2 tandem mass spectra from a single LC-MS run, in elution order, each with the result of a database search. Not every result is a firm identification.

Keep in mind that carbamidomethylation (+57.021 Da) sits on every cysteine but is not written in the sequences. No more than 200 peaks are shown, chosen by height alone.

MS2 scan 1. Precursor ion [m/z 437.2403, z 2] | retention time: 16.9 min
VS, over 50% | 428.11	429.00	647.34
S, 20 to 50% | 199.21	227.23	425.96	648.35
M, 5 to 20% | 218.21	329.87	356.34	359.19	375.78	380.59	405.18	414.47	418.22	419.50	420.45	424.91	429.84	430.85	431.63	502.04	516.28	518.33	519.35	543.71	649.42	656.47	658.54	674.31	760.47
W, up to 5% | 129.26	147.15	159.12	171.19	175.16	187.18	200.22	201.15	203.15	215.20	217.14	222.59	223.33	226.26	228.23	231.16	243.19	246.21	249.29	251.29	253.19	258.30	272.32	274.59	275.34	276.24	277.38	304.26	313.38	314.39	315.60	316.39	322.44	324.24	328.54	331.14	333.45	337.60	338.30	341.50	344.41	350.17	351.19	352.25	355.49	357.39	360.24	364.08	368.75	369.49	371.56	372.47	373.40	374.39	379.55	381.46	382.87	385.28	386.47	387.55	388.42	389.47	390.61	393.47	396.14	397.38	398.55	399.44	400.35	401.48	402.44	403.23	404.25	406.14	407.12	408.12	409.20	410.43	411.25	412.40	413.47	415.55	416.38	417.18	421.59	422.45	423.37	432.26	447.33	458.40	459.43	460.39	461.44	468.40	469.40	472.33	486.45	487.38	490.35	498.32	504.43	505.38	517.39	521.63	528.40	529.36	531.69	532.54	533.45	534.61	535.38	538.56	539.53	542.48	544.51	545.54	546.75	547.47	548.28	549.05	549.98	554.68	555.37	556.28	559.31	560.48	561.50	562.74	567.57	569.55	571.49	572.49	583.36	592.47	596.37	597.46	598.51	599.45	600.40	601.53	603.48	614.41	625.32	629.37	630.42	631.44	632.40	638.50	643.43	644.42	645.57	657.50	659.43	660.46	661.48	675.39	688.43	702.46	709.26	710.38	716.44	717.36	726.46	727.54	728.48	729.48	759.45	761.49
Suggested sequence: LLEGQDAK (firm)
Ion assignments: y_1 at 147.15, a_2 at 199.21, y_2 at 218.21, b_2 at 227.23, b_3-18 at 338.30, b_3 at 356.34, parent-18(2+) at 428.11, y_5 at 518.33, y_5 iso1 at 519.35, y_6-18 at 629.37, y_6 at 647.34, y_6 iso1 at 648.35, b_6 at 656.47, b_6 iso1 at 657.50, y_7 at 760.47, y_7 iso1 at 761.49

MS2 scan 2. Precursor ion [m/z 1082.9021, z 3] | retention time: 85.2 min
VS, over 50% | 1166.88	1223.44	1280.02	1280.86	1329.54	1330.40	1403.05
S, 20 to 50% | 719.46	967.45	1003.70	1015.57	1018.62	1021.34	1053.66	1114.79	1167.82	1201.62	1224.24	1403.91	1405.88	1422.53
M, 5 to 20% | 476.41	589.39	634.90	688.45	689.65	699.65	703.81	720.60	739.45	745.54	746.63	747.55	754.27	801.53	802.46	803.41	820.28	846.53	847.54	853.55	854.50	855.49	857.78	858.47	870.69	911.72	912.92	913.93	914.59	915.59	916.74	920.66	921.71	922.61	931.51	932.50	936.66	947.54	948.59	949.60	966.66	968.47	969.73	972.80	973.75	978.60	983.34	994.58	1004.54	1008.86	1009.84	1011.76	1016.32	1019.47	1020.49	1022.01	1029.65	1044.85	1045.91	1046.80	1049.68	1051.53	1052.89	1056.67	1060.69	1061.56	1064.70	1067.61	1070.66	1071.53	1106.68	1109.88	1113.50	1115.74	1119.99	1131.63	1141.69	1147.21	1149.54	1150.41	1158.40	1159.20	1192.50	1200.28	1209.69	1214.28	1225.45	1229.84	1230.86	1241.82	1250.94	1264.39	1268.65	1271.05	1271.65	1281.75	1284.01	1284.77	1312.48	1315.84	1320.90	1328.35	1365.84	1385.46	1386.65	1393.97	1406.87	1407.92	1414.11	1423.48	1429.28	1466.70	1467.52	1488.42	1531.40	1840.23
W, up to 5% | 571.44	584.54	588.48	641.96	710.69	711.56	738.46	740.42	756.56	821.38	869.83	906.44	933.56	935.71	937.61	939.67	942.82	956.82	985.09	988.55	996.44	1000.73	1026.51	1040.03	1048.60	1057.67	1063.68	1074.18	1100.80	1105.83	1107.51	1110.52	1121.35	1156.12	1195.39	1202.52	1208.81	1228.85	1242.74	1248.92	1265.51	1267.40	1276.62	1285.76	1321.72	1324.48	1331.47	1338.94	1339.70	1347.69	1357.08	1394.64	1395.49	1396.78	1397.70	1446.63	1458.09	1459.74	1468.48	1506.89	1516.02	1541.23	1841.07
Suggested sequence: LAEQFVLLN(deam)LVYETTDKHLSPDGQYVPR (fair)
Ion assignments: b_5 at 589.39, b_6 at 688.45, b_6 iso1 at 689.65, y_6 at 719.46, y_6 iso1 at 720.60, b_7 at 801.53, y_15(2+) at 857.78, b_8 at 914.59, b_8 iso1 at 915.59, y_8 at 931.51, y_8 iso1 at 932.50, y_17(2+) at 1003.70, y_9 at 1018.62, y_9 iso1 at 1019.47, b_9 at 1029.65, b_18-18(2+) at 1049.68, y_19(2+) at 1109.88, y_10 at 1131.63, y_20(2+) at 1166.88, y_21(2+) at 1223.44, b_11 at 1241.82, b_11 iso1 at 1242.74, y_11 at 1268.65, y_22(2+) at 1280.02, y_23(2+) at 1329.54, y_12 at 1396.78, y_12 iso1 at 1397.70, y_24(2+) at 1403.05, y_25(2+) at 1467.52

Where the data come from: Derived from Homo sapiens. Calu-3 lung epithelial cells were grown submerged (non-polarized) or at air-liquid interface (polarized) and profiled by label-free proteomics. The study asks which pathways differ between the two culture conditions and how polarization affects SARS-CoV-2 susceptibility. Cells lysed in 8 M urea, sonicated, reduced with DTT, alkylated with IAA, trypsin digested, C18 desalted. EASY-Spray C18 50 cm nLC1000, 80 min gradient, Orbitrap Velos, CID top 20 DDA. Sample details: strain: Calu-3; material: lung epithelial cells. The peptides come from proteins digested with trypsin. These are CID spectra acquired on LTQ Orbitrap Velos. Fragment masses are of low resolution, good to about 0.5 m/z.